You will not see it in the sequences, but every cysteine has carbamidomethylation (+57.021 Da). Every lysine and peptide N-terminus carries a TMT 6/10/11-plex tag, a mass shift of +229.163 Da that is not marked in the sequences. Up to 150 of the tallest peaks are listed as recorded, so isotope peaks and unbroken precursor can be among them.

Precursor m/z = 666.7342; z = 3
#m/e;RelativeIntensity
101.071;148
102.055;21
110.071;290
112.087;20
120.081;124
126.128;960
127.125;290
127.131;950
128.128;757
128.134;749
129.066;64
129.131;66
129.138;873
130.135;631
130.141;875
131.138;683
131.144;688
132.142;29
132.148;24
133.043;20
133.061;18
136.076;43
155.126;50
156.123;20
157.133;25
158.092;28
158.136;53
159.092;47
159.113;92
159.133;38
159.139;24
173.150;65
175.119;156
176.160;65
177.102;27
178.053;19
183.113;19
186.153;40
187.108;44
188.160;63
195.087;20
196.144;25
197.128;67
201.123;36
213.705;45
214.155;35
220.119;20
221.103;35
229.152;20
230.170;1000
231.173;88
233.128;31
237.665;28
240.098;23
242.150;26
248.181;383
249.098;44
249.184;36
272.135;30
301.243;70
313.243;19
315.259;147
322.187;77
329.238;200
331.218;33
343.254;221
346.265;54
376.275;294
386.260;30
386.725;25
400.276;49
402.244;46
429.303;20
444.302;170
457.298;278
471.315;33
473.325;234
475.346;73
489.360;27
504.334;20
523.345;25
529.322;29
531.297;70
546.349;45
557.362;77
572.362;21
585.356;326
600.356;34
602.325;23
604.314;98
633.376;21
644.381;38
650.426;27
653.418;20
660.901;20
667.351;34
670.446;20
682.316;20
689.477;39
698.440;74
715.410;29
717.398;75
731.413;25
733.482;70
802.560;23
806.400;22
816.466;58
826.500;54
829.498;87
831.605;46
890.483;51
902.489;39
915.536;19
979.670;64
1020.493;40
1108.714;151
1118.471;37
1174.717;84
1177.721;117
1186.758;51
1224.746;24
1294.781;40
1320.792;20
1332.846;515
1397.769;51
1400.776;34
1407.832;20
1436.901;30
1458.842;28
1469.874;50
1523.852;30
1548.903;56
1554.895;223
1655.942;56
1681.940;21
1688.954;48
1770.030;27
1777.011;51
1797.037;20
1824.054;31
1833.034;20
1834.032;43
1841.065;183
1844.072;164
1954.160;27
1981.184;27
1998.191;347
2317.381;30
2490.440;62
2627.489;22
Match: LTPYADEFKVK
Chance of being right: 99%
PTMs: only the fixed ones
Chemical formula: C86[13C]12H155N16[15N]3O24
Mass error: +0.1 ppm
Cleavages seen: 7 of 10
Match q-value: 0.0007
Measured neutral mass: 1997.181 Da
Fragment ions: 102.055 E immonium, 120.081 F immonium, 126.128 reporter ion, 127.125 reporter ion, 127.131 reporter ion, 128.128 reporter ion, 128.134 reporter ion, 129.131 reporter ion, 129.138 reporter ion, 130.135 reporter ion, 130.141 reporter ion, 131.138 reporter ion, 131.144 reporter ion, 132.142 reporter ion iso1, 132.148 reporter ion iso1, 136.076 Y immonium, 230.170 cleaved tag, 231.173 cleaved tag iso1, 315.259 a1, 343.254 b1, 376.275 y1, 444.302 b2, 475.346 y2, 523.345 b3-H2O, 546.349 y5-NH3++, 890.483 b6, 979.670 y4, 1108.714 y5, 1294.781 y7, 1523.852 b9, 1554.895 y9, 1655.942 y10, 1998.191 precursor

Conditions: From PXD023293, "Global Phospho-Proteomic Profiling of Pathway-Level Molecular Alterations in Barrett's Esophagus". Organism of origin: Homo sapiens. Sample details: material: esophageal biopsy; multiplexed: Barrett's esophagus, paired adjacent normal and non-Barrett's control biopsies. The proteins were cleaved with trypsin. Instrument used: Q Exactive HF-X. Fragments with a clear isotope pattern were recalculated as singly charged ions.